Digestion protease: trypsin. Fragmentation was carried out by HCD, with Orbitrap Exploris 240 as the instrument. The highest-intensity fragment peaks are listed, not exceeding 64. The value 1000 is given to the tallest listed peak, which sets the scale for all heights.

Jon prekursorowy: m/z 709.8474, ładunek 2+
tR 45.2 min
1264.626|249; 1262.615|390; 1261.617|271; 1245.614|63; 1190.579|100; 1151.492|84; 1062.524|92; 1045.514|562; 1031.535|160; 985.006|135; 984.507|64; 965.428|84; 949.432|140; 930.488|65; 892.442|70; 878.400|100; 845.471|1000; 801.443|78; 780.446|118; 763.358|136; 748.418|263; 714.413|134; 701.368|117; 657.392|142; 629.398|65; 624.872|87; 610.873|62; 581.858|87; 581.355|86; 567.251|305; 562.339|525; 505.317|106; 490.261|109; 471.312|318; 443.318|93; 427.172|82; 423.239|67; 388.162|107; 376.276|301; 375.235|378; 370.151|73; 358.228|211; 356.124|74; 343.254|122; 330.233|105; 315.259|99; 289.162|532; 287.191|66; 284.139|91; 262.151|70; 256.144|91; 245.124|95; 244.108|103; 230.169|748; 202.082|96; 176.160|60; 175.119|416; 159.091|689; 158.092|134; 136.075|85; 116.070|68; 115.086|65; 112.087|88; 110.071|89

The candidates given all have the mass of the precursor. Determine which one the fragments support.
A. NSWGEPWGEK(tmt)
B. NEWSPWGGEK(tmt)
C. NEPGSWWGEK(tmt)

Candidate A: NSWGEPWGEK(tmt).

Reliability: confident, 99%
Marked peaks:
* 159.09 = imm(W)
* 202.08 = b2
* 230.17 = intact tag
* 370.15 = b3-18
* 376.28 = y1
* 388.16 = b3
* 423.24 = y5^2
* 427.17 = b4-18
* 505.32 = y2
* 562.34 = y3
* 748.42 = y4
* 845.47 = y5
* 1031.54 = y7